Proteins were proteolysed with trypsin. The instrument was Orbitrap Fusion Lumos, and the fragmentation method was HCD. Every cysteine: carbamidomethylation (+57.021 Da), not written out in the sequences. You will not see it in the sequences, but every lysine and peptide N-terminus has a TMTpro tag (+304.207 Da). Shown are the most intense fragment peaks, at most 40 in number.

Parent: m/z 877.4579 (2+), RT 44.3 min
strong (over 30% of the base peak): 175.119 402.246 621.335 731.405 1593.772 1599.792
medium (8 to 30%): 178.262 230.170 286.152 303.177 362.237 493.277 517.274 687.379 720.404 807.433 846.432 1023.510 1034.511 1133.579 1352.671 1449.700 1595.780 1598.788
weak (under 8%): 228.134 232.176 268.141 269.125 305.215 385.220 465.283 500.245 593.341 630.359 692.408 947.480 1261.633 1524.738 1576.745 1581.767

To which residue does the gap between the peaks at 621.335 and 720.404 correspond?
Delta = 99.069; match: valine (V) (residue mass 99.068).

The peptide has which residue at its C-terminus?
Arginine (R)

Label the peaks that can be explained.
y(1) = 175.119, internal QV = 228.134, y(2)-NH3 = 286.152, y(2) = 303.177, cleaved tag = 305.215, b(1) = 362.237, y(3)-NH3 = 385.220, y(3) = 402.246, a(2) = 465.283, b(2) = 493.277, y(4)-NH3 = 500.245, y(4) = 517.274, a(3) = 593.341, b(3) = 621.335, y(5) = 630.359, a(4) = 692.408, b(4) = 720.404, y(6) = 731.405, b(5) = 807.433, y(7) = 846.432, y(8) = 947.480, b(7) = 1023.510, y(9) = 1034.511, y(10) = 1133.579, y(11) = 1261.633, b(10) = 1352.671

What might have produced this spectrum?
GMQVSTDTLDVQR (prob. 99%)

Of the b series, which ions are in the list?
b1, b2, b3, b4, b5, b7 and b10.

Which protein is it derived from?
Nebulette (Nebl, Q0II04), residues 426 to 438.

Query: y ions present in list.
y1, y2, y3, y4, y5, y6, y7, y8, y9, y10 and y11.

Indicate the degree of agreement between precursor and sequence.
Using the theoretical m/z of 877.4573, one obtains an error of +0.7 ppm.